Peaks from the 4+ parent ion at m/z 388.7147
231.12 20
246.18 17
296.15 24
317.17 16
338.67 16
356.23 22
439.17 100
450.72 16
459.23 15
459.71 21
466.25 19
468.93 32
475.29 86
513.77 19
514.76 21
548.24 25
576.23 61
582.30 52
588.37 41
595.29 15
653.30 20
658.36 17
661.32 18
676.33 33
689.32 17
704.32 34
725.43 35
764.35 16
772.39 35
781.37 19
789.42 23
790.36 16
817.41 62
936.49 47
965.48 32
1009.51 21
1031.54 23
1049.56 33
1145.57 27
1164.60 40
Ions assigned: y2+ (246.18), y3-H2O+ (356.23), internal HWD (439.17), y11+++ (468.93), y4+ (475.29), y8++ (513.77), internal HWDH (576.23), y9++ (582.30), y5+ (588.37), y6+ (725.43), y8-NH3+ (1009.51), y9-H2O+ (1145.57)
Likeliest peptide: FLKHWDHLTQVK
Est. probability: 99%
Modifications: none | Formula: C74H110N20O17 | Theoretical neutral mass: 1550.8358 Da | Error: -3.9 ppm | Cleavages seen: 7 of 11 | Taxon: Homo sapiens

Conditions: This one is from Homo sapiens. The sample: strain: Caco-2; material: cells. The proteins had been digested by trypsin. Instrument = Q Exactive. Where isotope peaks gave a fragment's charge, it was converted to its singly charged m/z.